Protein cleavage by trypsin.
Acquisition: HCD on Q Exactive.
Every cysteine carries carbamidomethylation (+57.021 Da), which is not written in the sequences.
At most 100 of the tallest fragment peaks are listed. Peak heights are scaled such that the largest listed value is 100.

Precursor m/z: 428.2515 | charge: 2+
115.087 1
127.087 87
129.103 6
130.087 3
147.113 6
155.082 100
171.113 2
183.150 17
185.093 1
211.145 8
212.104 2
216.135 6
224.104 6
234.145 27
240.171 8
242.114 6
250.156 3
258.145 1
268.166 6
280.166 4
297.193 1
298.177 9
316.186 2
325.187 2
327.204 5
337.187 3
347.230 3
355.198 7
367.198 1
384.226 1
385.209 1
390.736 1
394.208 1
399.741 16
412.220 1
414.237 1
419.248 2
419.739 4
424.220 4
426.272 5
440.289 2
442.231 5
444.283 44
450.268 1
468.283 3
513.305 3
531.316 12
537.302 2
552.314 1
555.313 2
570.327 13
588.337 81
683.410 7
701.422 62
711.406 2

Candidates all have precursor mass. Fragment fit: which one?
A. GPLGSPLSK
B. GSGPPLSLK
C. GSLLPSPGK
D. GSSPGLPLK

Candidate A: GPLGSPLSK.

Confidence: 0.99
Peak identities: 155.082 [b2]; 127.087 [a2]; 588.337 [y6]; 701.422 [y7]; 444.283 [y4]; 234.145 [y2]; 183.150 [int(PL-CO)]; 399.741 [y8++]; 570.327 [y6-H2O]; 531.316 [y5]; 298.177 [int(SPL)]; 211.145 [int(PL)]; 240.171 [a3]; 683.410 [y7-H2O]; 355.198 [int(PLGS)]; 268.166 [b3]; 129.103 [y1-H2O]; 216.135 [y2-H2O]; 147.113 [y1]; 242.114 [int(GSP)]; 224.104 [int(GSP-H2O)]; 426.272 [y4-H2O]; 280.166 [int(SPL-H2O)]; 419.739 [precursor-NH3++]; 130.087 [y1-NH3]; 513.305 [y5-H2O]; 250.156 [b3-H2O]; 347.230 [y3]; 325.187 [b4]; 419.248 [precursor-H2O++]; 171.113 [int(LG)]; 394.208 [b5-H2O]; 385.209 [int(SPLS)]; 185.093 [int(SP)]; 412.220 [b5]; 390.736 [y8-H2O++]; 384.226 [a5]; 297.193 [a4]; 258.145 [int(LGS)]